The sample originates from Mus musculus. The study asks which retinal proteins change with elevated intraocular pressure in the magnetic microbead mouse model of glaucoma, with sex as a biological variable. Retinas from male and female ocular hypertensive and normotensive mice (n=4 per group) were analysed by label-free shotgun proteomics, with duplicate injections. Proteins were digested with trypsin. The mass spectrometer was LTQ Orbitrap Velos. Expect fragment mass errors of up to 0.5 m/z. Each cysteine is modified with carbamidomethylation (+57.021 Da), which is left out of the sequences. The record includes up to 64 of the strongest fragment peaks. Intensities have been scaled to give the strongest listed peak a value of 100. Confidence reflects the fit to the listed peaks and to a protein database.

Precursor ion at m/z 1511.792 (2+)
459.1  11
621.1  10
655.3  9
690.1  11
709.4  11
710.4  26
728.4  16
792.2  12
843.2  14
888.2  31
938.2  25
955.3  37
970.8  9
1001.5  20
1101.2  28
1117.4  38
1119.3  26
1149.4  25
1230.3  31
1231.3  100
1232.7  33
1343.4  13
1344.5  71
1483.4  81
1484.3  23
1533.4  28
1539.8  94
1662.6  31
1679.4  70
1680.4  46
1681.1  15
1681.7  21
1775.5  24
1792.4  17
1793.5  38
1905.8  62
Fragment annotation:
ion	m/z
y10	955.3
y15	1483.4
y17	1679.4
y19	1905.8
b6	621.1
b8	792.2
b11	1117.4
b12	1230.3
b13	1343.4
b15	1539.8
y10-17	938.2
y17-17	1662.6
b10-17	1001.5
y15 M+1	1484.3
y17 M+1	1680.4
Likeliest peptide: HIADLAGNPEVILPVPAFNVIN(deam)GGSHAGNK
Assignment confidence: speculative
Other candidates: HIADLAGNPEVILPVPAFNVINGGSHAGN(deam)K (speculative)
Too few site-determining ions to place the modification firmly.